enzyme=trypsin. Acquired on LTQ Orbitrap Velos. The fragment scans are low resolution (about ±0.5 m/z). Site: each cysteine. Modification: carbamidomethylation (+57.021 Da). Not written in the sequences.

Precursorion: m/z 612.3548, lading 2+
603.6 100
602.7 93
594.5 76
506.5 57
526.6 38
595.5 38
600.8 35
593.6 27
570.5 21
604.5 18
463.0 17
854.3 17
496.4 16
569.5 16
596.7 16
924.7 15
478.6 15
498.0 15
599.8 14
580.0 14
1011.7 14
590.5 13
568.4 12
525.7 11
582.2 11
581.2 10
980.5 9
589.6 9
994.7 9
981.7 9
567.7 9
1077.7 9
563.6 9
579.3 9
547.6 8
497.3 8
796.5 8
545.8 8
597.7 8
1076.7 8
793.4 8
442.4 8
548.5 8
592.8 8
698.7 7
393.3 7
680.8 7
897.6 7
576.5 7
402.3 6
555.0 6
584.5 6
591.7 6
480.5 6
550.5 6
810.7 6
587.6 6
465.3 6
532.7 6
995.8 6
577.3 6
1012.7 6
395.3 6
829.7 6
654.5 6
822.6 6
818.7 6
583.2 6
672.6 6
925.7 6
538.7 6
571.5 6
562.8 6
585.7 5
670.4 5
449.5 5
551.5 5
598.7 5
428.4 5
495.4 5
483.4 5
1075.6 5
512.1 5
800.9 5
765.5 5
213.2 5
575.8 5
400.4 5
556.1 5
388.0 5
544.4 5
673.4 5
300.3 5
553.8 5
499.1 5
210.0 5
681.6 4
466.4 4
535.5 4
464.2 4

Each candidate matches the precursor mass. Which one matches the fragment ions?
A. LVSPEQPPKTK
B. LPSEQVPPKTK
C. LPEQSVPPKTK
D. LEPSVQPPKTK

Option A. Matched b and y ions stand at 12 for A, 6 for B, 6 for C and 8 for D.

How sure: 95%
Assigned peaks: 213.2 b2; 300.3 b3; 463.0 y8^2; 506.5 y9^2; 526.6 b5; 570.5 y5; 571.5 y5 13C; 603.6 precursor-H2O^2; 654.5 b6; 924.7 y8; 925.7 y8 13C; 1011.7 y9; 1012.7 y9 13C; 1077.7 b10